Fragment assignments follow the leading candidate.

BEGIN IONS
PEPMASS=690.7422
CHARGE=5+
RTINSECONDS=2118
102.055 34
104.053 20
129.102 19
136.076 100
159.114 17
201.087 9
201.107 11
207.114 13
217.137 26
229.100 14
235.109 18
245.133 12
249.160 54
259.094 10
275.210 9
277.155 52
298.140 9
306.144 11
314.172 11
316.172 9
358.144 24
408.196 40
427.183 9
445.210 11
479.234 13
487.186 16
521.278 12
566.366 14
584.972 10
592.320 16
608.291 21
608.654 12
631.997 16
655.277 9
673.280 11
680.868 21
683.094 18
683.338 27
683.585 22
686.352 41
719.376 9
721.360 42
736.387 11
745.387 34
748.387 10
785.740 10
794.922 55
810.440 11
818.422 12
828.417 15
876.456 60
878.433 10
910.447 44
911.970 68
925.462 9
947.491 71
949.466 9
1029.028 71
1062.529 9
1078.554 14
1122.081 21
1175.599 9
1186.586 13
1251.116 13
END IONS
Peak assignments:
immonium E	102.055
immonium M	104.053
y(1)-H2O	129.102
immonium Y	136.076
int. AE	201.087
int. PM-CO	201.107
int. YA-CO	207.114
int. MI-CO	217.137
int. PM	229.100
int. YA	235.109
int. MI	245.133
a(2)	249.160
int. EE	259.094
y(2)	275.210
b(2)	277.155
int. AEP	298.140
int. YAA	306.144
int. IAE	314.172
int. MIA	316.172
int. EPM	358.144
b(3)	408.196
int. MIAE	445.210
int. YMIA	479.234
int. EPME	487.186
b(4)	521.278
y(4)	566.366
b(5)	592.320
y(16)+++	631.997
y(11)++	680.868
y(17)+++	686.352
y(18)+++	719.376
b(6)	721.360
y(12)-H2O++	736.387
y(12)++	745.387
y(19)+++	748.387
y(13)++	794.922
y(6)	810.440
b(7)	818.422
y(14)++	876.456
y(23)+++	910.447
y(15)++	911.970
y(7)	925.462
y(16)++	947.491
b(8)	949.466
y(17)++	1029.028
y(8)	1062.529
y(18)++	1078.554
y(19)++	1122.081
y(9)	1175.599
y(20)++	1186.586
y(21)++	1251.116
Possible peptides: {"LYMIAEPMEESVYAAYVEGKLHDEDYKKK": 0.99}
Formula: C156H237N35O49S2
Calculated monoisotopic mass: 3448.6571 Da
Precursor mass error: +5.1 ppm
Intensity explained: 87%
Bonds covered: 23 of 28
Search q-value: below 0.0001
Source protein: Elongation factor 2 (fusA, Q6LXI2)
Species: Methanococcus maripaludis

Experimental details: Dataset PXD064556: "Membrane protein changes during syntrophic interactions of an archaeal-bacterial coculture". The study's record names Nitratidesulfovibrio vulgaris str. Hildenborough and Methanococcus maripaludis S2. Sample details: treatment: monoculture; material: whole cells; medium: CCMA medium, anaerobic, 37 °C; time: stationary phase. Digested with trypsin. Acquisition: HCD on Orbitrap Exploris 480.